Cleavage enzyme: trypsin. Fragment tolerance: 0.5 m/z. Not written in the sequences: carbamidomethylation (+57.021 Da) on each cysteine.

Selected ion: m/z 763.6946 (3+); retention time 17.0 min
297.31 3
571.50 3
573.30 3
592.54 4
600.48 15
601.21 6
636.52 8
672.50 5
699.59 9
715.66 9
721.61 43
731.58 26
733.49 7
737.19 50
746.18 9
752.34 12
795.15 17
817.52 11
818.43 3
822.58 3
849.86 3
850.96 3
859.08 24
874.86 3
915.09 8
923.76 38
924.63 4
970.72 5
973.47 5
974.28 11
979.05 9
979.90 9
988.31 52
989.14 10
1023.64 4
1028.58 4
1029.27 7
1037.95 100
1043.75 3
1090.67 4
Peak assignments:
ion	m/z
b_3-H2O	297.31
b_5	573.30
y_12++	600.48
b_12++	672.50
y_7	731.58
y_15++	737.19
b_7	817.52
y_17-H2O++	849.86
y_17++	859.08
y_18++	923.76
y_19-H2O++	979.05
y_19++	988.31
y_20-H2O++	1028.58
y_20++	1037.95
b_10	1090.67
Possible peptides:
1. SKVEEEDTGDRPGASGAGNREK, 0.90
Formula: C90H149N31O39; Share of listed intensity explained: 63%; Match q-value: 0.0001; Residues whose order the peaks leave open: S1-K2, E6-D7, T8-D10, R11-P12, G13-S15, G16-K22